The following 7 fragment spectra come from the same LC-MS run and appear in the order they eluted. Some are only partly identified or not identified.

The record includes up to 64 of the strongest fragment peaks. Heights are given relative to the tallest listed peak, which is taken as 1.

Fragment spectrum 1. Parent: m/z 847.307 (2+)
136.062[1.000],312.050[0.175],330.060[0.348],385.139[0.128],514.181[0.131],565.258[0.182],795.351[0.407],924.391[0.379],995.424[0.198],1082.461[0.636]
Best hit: ADS(+79.97)EESAETEESSSR
How sure: highly likely
Annotated peaks:
mz,ion
385.139,b4-98
514.181,b5-98
565.258,y5
795.351,y7
924.391,y8
995.424,y9
1082.461,y10

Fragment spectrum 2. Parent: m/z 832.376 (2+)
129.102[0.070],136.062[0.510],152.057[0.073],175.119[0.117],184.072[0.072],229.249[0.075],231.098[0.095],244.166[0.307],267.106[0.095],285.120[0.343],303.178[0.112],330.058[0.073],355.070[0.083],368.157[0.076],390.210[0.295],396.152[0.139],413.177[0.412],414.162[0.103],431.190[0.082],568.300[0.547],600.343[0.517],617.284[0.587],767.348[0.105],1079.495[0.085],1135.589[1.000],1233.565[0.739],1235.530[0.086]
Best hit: GSGTQPGPSQS(+79.97)PISQR
How sure: highly likely
Annotated peaks:
mz,ion
175.119,y1
184.072,b3-18
285.120,b4-18
303.178,y2
390.210,y3
413.177,b5-18
414.162,b5-17
431.190,b5
568.300,y11-98^2
600.343,y5
617.284,y11^2
767.348,y6
1079.495,y9
1135.589,y11-98
1233.565,y11

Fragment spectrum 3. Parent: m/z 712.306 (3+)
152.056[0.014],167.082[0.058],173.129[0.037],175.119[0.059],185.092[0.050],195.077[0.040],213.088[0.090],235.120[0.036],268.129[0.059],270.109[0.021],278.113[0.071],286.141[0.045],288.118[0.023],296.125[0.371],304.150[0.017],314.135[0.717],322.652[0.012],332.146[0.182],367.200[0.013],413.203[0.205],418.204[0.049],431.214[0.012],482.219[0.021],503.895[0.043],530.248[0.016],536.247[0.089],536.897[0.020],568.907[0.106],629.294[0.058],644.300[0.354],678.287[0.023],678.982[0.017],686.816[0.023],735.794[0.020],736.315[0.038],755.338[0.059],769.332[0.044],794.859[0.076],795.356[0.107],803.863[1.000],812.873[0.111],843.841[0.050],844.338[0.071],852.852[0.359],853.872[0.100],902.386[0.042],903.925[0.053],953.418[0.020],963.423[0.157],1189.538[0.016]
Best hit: (+42.01)-STTVPHDRTETGS(+79.97)PENER
How sure: more likely than not
Competing matches: (+42.01)-STTVPHDRTET(+79.97)GSPENER - less likely
Annotated peaks for the first candidate:
mz,ion
175.119,y1
213.088,b2-18
235.120,int(PH)
270.109,int(ETG-18)
288.118,int(ETG)
304.150,a3
314.135,b3-18
322.652,y5^2
332.146,b3
413.203,b4-18
418.204,y3
431.214,b4
629.294,y11-98^2
644.300,y5
678.287,y11^2
735.794,y12^2
755.338,y13-98^2
803.863,y14-98^2
843.841,y14-18^2
844.338,y14-17^2
852.852,y14^2
902.386,y15^2
903.925,y16-98^2

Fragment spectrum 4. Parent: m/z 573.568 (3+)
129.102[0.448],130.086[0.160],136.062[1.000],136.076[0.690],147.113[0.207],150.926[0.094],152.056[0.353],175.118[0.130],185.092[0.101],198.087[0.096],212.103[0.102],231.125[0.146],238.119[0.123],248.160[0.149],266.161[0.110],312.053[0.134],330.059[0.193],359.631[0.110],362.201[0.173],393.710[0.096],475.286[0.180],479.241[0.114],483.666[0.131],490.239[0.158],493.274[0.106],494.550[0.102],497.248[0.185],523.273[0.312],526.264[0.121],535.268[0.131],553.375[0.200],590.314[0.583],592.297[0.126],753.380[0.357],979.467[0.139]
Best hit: KHS(+79.97)SDTDDYDLNTK
How sure: about even
Competing matches: KHSS(+79.97)DTDDYDLNTK - less likely; KHSSDT(+79.97)DDYDLNTK - less likely
Annotated peaks for the first candidate:
mz,ion
129.102,y1-18
130.086,y1-17
136.076,imm(Y)
147.113,y1
248.160,y2
266.161,b2
359.631,b6-18^2
362.201,y3
475.286,y4
483.666,b8^2
590.314,y5
753.380,y6

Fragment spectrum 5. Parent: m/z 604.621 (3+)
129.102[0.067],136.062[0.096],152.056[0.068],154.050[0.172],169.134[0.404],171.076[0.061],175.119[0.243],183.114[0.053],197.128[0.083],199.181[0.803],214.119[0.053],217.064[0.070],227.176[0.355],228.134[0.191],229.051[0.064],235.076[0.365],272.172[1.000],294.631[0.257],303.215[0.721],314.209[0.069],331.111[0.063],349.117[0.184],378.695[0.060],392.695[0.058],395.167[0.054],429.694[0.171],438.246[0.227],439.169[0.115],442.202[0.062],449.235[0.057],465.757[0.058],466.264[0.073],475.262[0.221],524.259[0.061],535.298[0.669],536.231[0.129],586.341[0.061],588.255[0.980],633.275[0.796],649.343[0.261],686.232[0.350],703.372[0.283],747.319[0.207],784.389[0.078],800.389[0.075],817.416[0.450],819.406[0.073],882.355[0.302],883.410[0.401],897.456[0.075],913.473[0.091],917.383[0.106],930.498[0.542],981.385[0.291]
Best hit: RSM(+15.99)S(+79.97)QPVLNVEGDKR
How sure: about even
Competing matches: RS(+79.97)M(+15.99)SQPVLNVEGDKR - less likely
Annotated peaks for the first candidate:
mz,ion
175.119,y1
294.631,b5-98^2
303.215,y2
392.695,b7-98^2
449.235,b8-98^2
465.757,y8^2
475.262,y4
588.255,b5-98
686.232,b5
703.372,y6
800.389,y7-17
817.416,y7
882.355,b7
897.456,b8-98
913.473,y8-17
930.498,y8

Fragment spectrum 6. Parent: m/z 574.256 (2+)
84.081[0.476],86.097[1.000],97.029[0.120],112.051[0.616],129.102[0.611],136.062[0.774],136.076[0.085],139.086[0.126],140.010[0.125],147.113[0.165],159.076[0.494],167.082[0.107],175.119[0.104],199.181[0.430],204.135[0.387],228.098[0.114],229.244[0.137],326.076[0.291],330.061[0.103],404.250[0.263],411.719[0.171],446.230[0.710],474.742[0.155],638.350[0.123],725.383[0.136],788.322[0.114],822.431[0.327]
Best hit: TGS(+79.97)PSYASLGK
How sure: almost certain
Annotated peaks:
mz,ion
84.081,imm(K-17)
86.097,imm(L/I)
129.102,y1-18
136.076,imm(Y)
147.113,y1
159.076,b2
204.135,y2
228.098,b3-98
326.076,b3
404.250,y4
411.719,y8^2
446.230,y9-98^2
474.742,y10-98^2
638.350,y6
725.383,y7
822.431,y8

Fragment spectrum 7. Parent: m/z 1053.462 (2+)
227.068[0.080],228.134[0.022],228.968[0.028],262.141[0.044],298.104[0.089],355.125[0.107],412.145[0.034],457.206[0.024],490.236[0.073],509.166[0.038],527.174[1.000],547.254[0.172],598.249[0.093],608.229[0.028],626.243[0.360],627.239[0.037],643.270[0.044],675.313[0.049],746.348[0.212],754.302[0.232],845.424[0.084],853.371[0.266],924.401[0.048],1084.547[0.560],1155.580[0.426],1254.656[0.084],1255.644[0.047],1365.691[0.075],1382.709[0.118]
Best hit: (+42.01)-S(+79.97)DAGGDVQVAPAAVAQGPMDK
How sure: almost certain
Annotated peaks:
mz,ion
227.068,b2-98
228.134,int(VQ)
262.141,y2
298.104,b3-98
355.125,b4-98
412.145,b5-98
490.236,y4
527.174,b6-98
547.254,y5
626.243,b7-98
675.313,y6
746.348,y7
754.302,b8-98
845.424,y8
853.371,b9-98
924.401,b10-98
1084.547,y11
1155.580,y12
1254.656,y13
1365.691,y14-17
1382.709,y14

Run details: Origin (species): Caenorhabditis elegans. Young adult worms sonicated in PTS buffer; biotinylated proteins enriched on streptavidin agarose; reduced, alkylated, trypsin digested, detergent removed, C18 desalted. The sample: material: whole animals, neuronal proteins labelled by TurboID; genotype: pkc-1(nj3) loss of function; pan-neuronal TurboID; time: young adult; extract: streptavidin-enriched proteins, phosphopeptides. Enzyme used for proteolysis: trypsin. The fragmentation method was HCD, and the measurements were made on Q Exactive HF.